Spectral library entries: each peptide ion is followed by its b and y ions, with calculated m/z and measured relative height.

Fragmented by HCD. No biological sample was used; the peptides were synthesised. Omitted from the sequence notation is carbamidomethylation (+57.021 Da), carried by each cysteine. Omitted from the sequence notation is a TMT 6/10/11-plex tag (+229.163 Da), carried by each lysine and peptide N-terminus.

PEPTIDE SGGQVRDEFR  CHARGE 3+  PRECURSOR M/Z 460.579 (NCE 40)
  175.119 [1000] [y1]
  317.202 [110] [b1]
  322.187 [480] [y2]
  361.683 [20] [y5 2+]
  374.224 [230] [b2]
  407.740 [80] [b6 2+]
  411.217 [30] [y6 2+]
  431.245 [640] [b3]
  451.230 [490] [y3]
  465.254 [330] [b7 2+]
  475.246 [20] [y7 2+]
  503.757 [30] [y8 2+]
  529.775 [320] [b8 2+]
  532.268 [90] [y9 2+]
  559.304 [550] [b4]
  566.257 [480] [y4]
  603.309 [120] [b9 2+]
  658.372 [120] [b5]

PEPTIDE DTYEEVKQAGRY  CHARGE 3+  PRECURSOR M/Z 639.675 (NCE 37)
  182.081 [90] [y1]
  338.182 [70] [y2]
  345.197 [510] [b1]
  395.204 [90] [y3]
  446.245 [370] [b2]
  466.241 [160] [y4]
  476.282 [70] [y6 2+]
  525.817 [330] [y7 2+]
  590.338 [280] [y8 2+]
  594.299 [210] [y5]
  609.308 [550] [b3]
  654.859 [170] [y9 2+]
  662.363 [690] [b7 2+]
  726.393 [480] [b8 2+]
  736.391 [210] [y10 2+]
  738.351 [610] [b4]
  761.911 [230] [b9 2+]
  786.915 [650] [y11 2+]
  790.422 [330] [b10 2+]
  867.393 [1000] [b5]
  951.557 [160] [y6]
  966.462 [270] [b6]
  1308.711 [100] [y9]

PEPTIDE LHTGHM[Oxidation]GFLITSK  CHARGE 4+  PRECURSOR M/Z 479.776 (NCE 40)
  232.158 [20] [y2 2+]
  240.660 [40] [b2 2+]
  259.152 [20] [b5 3+]
  282.681 [10] [y3 2+]
  291.184 [10] [b3 2+]
  308.164 [60] [b6 3+]
  319.695 [20] [b4 2+]
  327.171 [90] [b7 3+]
  343.254 [170] [b1]
  376.276 [690] [y1]
  388.224 [690] [b5 2+]
  461.742 [460] [b6 2+]
  463.308 [1000] [y2]
  480.313 [210] [b2]
  490.253 [880] [b7 2+]
  563.787 [330] [b8 2+]
  564.355 [930] [y3]
  581.361 [120] [b3]
  638.382 [310] [b4]
  677.440 [70] [y4]
  775.441 [160] [b5]

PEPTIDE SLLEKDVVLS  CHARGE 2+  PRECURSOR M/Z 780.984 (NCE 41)
  317.202 [130] [b1]
  430.286 [150] [b2]
  515.339 [30] [b5 2+]
  543.370 [100] [b3]
  572.853 [1000] [b6 2+]
  622.387 [210] [b7 2+]
  622.887 [80] [y9 2+]
  671.921 [100] [b8 2+]
  672.413 [160] [b4]
  728.463 [10] [b9 2+]
  889.556 [20] [y6]
  1018.598 [10] [y7]
  1144.698 [20] [b6]

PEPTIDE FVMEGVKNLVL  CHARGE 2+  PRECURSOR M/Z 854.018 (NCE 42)
  231.170 [100] [y2]
  377.239 [1000] [b1]
  476.307 [630] [b2]
  607.348 [260] [b3]
  625.373 [250] [b7 2+]
  682.394 [640] [b8 2+]
  736.390 [360] [b4]
  738.936 [170] [b9 2+]
  788.470 [50] [b10 2+]
  793.412 [440] [b5]
  815.555 [130] [y5]
  892.480 [240] [b6]
  971.645 [90] [y7]
  1231.728 [40] [y9]

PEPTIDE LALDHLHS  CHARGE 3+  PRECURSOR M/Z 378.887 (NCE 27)
  106.050 [190] [y1]
  243.109 [240] [y2]
  247.130 [200] [y4 2+]
  304.643 [120] [y5 2+]
  343.254 [300] [b1]
  356.193 [120] [y3]
  390.234 [360] [b5 2+]
  414.291 [1000] [b2]
  446.776 [80] [b6 2+]
  493.252 [140] [y4]
  515.306 [70] [b7 2+]
  527.375 [240] [b3]
  608.279 [180] [y5]
  642.402 [470] [b4]
  779.461 [130] [b5]
  892.545 [100] [b6]